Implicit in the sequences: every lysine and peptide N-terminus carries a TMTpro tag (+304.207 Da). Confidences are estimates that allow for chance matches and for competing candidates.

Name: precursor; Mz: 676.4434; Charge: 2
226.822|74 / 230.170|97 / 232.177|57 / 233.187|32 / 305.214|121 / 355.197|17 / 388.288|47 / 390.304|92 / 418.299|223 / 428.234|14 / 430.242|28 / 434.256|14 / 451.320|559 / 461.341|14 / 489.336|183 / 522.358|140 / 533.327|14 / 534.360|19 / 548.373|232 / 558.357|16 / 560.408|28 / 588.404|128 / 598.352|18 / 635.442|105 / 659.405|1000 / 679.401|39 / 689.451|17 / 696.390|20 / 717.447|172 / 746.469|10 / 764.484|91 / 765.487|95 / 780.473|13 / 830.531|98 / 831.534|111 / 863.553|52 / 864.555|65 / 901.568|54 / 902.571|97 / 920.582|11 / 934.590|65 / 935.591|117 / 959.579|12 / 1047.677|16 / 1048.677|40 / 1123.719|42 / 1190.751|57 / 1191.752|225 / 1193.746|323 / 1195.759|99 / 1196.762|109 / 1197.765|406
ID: LAVELAK (99%)
Modifications: only the fixed ones | Monoisotopic mass: 1350.8732 Da | Precursor error: -0.7 ppm | Matched intensity: 38% | Bond coverage: 6 of 6 | Stretches of unproven order: none
Peak identities:
cleaved tag: 305.21
a1: 390.30
b1: 418.30
y1: 451.32
a2: 461.34
b2: 489.34
y2: 522.36
a3: 560.41
b3: 588.40
y3: 635.44
a4: 689.45
b4: 717.45
y4-H2O: 746.47
y4: 764.48
b5: 830.53
y5: 863.55
b6: 901.57
y6: 934.59

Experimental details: Protease: trypsin. MS/MS acquired on Orbitrap Fusion Lumos.